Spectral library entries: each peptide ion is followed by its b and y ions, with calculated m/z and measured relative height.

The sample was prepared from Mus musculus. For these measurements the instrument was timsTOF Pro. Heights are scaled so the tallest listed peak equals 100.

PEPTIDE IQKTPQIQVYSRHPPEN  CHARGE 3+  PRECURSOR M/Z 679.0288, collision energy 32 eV
359.156 -- 50 y3,
456.209 -- 27 y4,
696.404 -- 27 b6,
782.897 -- 58 y13^2,
790.439 -- 75 b13^2,
809.488 -- 24 b7,
833.421 -- 100 y14^2,
897.468 -- 35 y15^2,
961.498 -- 49 y16^2,
999.464 -- 42 y8

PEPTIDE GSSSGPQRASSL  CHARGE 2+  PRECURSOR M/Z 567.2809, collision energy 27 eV
306.166 -- 33 y3,
377.203 -- 6 y4,
473.199 -- 37 b6,
533.304 -- 52 y5,
601.258 -- 50 b7,
661.363 -- 31 y6,
757.359 -- 25 b8,
758.416 -- 100 y7,
815.437 -- 68 y8,
828.396 -- 44 b9,
902.469 -- 62 y9,
915.428 -- 53 b10,
989.501 -- 18 y10,
1002.460 -- 41 b11

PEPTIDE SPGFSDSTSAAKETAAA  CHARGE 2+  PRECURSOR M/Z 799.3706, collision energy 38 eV
333.177 -- 34 y4,
389.182 -- 80 b4,
476.214 -- 94 b5,
590.314 -- 13 y6,
591.241 -- 51 b6,
661.352 -- 59 y7,
678.273 -- 77 b7,
732.389 -- 100 y8,
779.321 -- 66 b8,
819.421 -- 66 y9,
866.353 -- 31 b9,
920.468 -- 14 y10,
937.390 -- 68 b10,
1007.500 -- 80 y11,
1008.427 -- 68 b11

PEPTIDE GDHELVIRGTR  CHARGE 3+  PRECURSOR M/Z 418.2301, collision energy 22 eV
310.115 -- 24 b3,
333.188 -- 15 y3,
351.224 -- 38 y6^2,
407.767 -- 24 y7^2,
439.157 -- 18 b4,
472.288 -- 100 y8^2,
489.262 -- 51 b9^2,
489.289 -- 3 y4,
539.786 -- 21 b10^2,
540.817 -- 42 y9^2,
552.241 -- 14 b5,
598.331 -- 23 y10^2,
602.373 -- 7 y5,
651.310 -- 52 b6,
701.442 -- 4 y6

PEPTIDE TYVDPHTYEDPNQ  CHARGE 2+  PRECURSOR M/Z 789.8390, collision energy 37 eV
358.172 -- 49 y3,
364.187 -- 34 b3,
473.199 -- 100 y4,
479.214 -- 41 b4,
576.266 -- 30 b5,
713.325 -- 18 b6,
765.305 -- 60 y6,
814.373 -- 41 b7,
866.353 -- 82 y7,
1100.464 -- 45 y9

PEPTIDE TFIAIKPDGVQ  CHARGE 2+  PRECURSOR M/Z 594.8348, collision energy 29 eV
303.166 -- 13 y3,
362.207 -- 28 b3,
433.245 -- 32 b4,
515.246 -- 46 y5,
546.329 -- 24 b5,
643.341 -- 49 y6,
674.424 -- 24 b6,
756.425 -- 50 y7,
771.476 -- 15 b7,
827.462 -- 97 y8,
886.503 -- 20 b8,
940.546 -- 100 y9,
943.525 -- 11 b9,
1042.593 -- 25 b10,
1087.615 -- 14 y10

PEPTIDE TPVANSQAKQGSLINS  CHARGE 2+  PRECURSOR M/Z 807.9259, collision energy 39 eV
298.176 -- 57 b3,
333.177 -- 41 y3,
369.213 -- 56 b4,
446.261 -- 48 y4,
483.256 -- 54 b5,
533.293 -- 33 y5,
570.288 -- 100 b6,
590.314 -- 30 y6,
698.347 -- 44 b7,
718.373 -- 50 y7,
769.384 -- 53 b8,
846.468 -- 47 y8,
897.479 -- 19 b9,
917.505 -- 53 y9,
1025.537 -- 66 b10,
1045.564 -- 19 y10,
1082.559 -- 39 b11

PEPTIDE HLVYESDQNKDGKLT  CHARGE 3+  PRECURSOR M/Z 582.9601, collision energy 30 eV
350.219 -- 51 b3,
418.266 -- 53 y4,
452.248 -- 94 y8^2,
509.762 -- 62 y9^2,
513.282 -- 35 b4,
533.293 -- 100 y5,
553.278 -- 73 y10^2,
617.799 -- 64 y11^2,
642.325 -- 48 b5,
661.388 -- 49 y6,
665.307 -- 48 b11^2,
693.818 -- 16 b12^2,
699.331 -- 70 y12^2,
729.357 -- 40 b6,
748.865 -- 68 y13^2,
757.865 -- 97 b13^2,
775.431 -- 36 y7,
805.407 -- 98 y14^2,
814.407 -- 47 b14^2,
844.384 -- 71 b7,
903.489 -- 59 y8,
1018.516 -- 52 y9,
1086.485 -- 62 b9

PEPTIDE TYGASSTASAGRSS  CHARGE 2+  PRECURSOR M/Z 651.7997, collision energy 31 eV
322.140 -- 100 b3,
393.177 -- 92 b4,
406.204 -- 53 y4,
477.242 -- 93 y5,
480.209 -- 88 b5,
564.274 -- 12 y6,
567.241 -- 33 b6,
635.311 -- 61 y7,
668.289 -- 82 b7,
736.358 -- 79 y8,
739.326 -- 83 b8,
823.390 -- 58 y9,
910.422 -- 35 y10,
981.460 -- 35 y11,
1038.481 -- 56 y12